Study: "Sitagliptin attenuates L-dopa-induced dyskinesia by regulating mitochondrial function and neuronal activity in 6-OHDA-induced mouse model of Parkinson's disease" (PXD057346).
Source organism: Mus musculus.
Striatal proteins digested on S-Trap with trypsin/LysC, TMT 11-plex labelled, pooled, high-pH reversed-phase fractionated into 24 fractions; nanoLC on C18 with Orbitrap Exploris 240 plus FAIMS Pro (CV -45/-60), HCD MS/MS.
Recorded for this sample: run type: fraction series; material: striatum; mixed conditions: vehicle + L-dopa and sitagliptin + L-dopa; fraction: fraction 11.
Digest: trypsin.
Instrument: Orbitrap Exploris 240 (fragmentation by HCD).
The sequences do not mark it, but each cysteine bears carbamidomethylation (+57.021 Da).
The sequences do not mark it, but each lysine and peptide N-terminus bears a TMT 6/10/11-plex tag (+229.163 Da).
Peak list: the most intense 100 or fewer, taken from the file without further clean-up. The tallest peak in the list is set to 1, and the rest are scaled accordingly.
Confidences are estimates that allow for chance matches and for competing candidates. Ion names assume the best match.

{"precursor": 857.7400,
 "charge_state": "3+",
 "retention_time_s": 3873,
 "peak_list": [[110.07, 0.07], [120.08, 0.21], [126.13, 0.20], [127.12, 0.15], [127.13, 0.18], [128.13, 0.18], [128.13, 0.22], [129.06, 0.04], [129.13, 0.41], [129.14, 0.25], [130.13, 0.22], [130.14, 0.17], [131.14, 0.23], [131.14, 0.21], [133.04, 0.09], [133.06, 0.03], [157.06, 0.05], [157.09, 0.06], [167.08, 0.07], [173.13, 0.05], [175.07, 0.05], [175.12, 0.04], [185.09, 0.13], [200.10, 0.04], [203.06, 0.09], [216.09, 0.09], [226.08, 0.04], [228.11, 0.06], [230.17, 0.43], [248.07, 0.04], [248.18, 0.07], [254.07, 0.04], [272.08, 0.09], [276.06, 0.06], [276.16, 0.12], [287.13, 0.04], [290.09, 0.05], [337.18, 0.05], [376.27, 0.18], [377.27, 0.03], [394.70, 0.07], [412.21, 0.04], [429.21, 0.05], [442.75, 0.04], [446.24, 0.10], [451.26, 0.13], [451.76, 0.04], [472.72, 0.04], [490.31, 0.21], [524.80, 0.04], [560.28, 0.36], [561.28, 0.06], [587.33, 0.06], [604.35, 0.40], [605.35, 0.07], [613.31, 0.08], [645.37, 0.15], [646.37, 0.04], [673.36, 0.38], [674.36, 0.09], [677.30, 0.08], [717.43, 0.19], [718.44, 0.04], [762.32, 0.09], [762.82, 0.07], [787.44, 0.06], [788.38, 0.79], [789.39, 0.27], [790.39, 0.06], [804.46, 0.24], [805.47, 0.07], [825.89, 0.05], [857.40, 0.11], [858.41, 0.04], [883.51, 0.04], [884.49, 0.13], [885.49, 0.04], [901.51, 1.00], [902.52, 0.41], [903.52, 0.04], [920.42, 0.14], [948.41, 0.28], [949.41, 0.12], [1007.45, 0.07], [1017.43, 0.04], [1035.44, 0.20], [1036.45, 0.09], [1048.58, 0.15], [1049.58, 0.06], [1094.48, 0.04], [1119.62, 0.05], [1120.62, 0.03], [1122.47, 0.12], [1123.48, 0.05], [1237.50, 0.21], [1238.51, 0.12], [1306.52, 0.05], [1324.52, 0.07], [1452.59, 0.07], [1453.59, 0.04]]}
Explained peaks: {"901.51": "y6", "788.38": "b5", "230.17": "intact tag", "902.52": "y6 13C", "129.13": "reporter ion", "604.35": "y3", "673.36": "b4", "560.28": "b3", "948.41": "b6", "789.39": "b5 13C", "129.14": "reporter ion", "804.46": "y5", "131.14": "reporter ion", "128.13": "reporter ion", "130.13": "reporter ion", "1237.50": "b9", "120.08": "immonium F", "490.31": "y2", "131.14": "reporter ion", "1035.44": "b7", "126.13": "reporter ion", "717.43": "y4", "376.27": "y1", "128.13": "reporter ion", "127.13": "reporter ion", "130.14": "reporter ion", "1048.58": "y7", "127.12": "reporter ion", "645.37": "a4", "920.42": "a6", "451.26": "y6^2", "884.49": "y6-NH3", "185.09": "int(PS)", "1122.47": "b8", "1238.51": "b9 13C", "949.41": "b6 13C", "446.24": "b2", "133.04": "immonium C(cam)", "216.09": "int(SQ)", "674.36": "b4 13C", "1036.45": "b7 13C", "203.06": "int(SD)", "272.08": "int(SSD-H2O)", "805.47": "y5 13C", "1007.45": "a7", "1324.52": "b10", "167.08": "int(PS-H2O)", "1452.59": "b11", "605.35": "y3 13C", "157.09": "int(PS-CO)", "1049.58": "y7 13C", "787.44": "y5-NH3", "587.33": "y3-NH3", "561.28": "b3 13C", "276.06": "int(DC)", "790.39": "b5 13C2", "1123.48": "b8 13C", "1119.62": "y8", "175.07": "int(SS)", "290.09": "int(SSD)", "1306.52": "b10-H2O", "157.06": "int(SS-H2O)", "718.44": "y4 13C", "903.52": "y6 13C2", "524.80": "y7^2", "200.10": "int(QA)", "412.21": "int(PSLN)", "287.13": "int(SQA)", "885.49": "y6-NH3 13C", "451.76": "y6^2 13C", "442.75": "y6-NH3^2", "1094.48": "a8", "646.37": "a4 13C", "883.51": "y6-H2O", "1453.59": "b11 13C", "248.07": "int(CS)", "1017.43": "b7-H2O", "377.27": "y1 13C", "1120.62": "y8 13C"}
Peptide call: SENLDCSSDSQAFPSLNNK [0.99]
Molecular formula: C101[13C]8H173N27[15N]2O40S
Precursor error: -13.3 ppm
Share of listed intensity explained: 90%
Backbone bonds with an ion: 17 of 18
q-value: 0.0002
Protein match: Transmembrane protein 87B (Tmem87b, Q8BKU8)
Organism: Mus musculus
Precursor neutral mass: 2570.198 Da